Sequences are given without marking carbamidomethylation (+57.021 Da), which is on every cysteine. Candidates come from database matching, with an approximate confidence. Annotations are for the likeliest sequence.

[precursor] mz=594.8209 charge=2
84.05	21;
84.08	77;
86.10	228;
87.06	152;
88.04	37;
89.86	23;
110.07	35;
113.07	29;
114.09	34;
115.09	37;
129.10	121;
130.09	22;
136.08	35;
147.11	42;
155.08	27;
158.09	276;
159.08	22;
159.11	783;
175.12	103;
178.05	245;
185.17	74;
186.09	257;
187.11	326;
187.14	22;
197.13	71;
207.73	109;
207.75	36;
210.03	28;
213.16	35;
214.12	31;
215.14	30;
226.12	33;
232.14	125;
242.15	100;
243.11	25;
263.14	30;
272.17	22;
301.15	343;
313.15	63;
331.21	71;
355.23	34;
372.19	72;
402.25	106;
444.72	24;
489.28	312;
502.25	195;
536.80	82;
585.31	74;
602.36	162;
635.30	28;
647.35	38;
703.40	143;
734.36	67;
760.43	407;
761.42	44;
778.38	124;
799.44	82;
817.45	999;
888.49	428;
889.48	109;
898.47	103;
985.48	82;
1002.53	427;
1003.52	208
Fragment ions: 175.12 is y1 +R, 232.14 is y2 +G, 331.21 is y3 +V, 402.25 is y4 +A, 489.28 is y5 +S, 602.36 is y6 +L, 703.40 is y7 +T, 760.43 is y8 +G, 817.45 is y9 +G, 888.49 is y10 +A, 1002.53 is y11 +N, 187.11 is b2 +SV, 301.15 is b3 +N, 372.19 is b4 +A, 158.09 is y1-NH3, 799.44 is y9-H2O, 159.11 is a2, 159.08 is internal GT, 186.09 is internal NA, 187.14 is internal TL-CO, 197.13 is internal TL-H2O, 214.12 is internal VN, 215.14 is internal TL, 243.11 is internal NAG, 86.10 is imm. L/I, 87.06 is imm. N
Ranking:
1. SVNAGGTLSAVGR [0.99]
Elemental formula: C48H85N17O18
Theoretical neutral mass: 1187.6258 Da
Matched intensity: 70%
From protein: Uncharacterized protein (RAM_35040, A0A9R0P369)
Position in protein: 20-32

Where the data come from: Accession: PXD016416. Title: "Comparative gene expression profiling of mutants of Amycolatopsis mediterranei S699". organism=Amycolatopsis mediterranei S699. The sample: material: cells. The enzyme used for digestion was trypsin. Data acquired on Q Exactive.